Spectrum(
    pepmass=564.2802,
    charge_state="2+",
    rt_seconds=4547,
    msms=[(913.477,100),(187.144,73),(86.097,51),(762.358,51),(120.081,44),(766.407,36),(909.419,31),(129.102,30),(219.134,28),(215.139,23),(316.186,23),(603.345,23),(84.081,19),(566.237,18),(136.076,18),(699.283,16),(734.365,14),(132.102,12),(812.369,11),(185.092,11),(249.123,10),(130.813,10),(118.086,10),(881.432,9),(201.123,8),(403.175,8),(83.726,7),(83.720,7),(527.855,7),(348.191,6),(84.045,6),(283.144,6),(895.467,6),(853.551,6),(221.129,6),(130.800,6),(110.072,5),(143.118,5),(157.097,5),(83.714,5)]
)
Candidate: RMDYPVFTV
Chance of being right: 0.90
Alternatives: nothing close
PTMs: none
Theoretical neutral mass: 1126.5481 Da
Mass error: -2.0 ppm
Precursor neutral mass: 1126.546 Da
Stretches of unproven order: R1-D3, P5-V6
Annotation:
762.358  b6
120.081  imm F
909.419  b7
219.134  y2
566.237  b4
136.076  imm Y
734.365  a6
118.086  y1
881.432  a7
201.123  y2-H2O
403.175  b3
348.191  y3-H2O

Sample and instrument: The biological material was derived from Homo sapiens. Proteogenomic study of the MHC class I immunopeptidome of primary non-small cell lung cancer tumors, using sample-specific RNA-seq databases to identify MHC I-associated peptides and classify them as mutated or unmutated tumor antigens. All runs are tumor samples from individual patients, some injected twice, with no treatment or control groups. Sample details: material: lung tumor tissue; clinical group: non-small cell lung carcinoma; extract: MHC class I immunoprecipitation (W6/32), eluted peptides. No protease was used to prepare these peptides. MS instrument: orbitrap.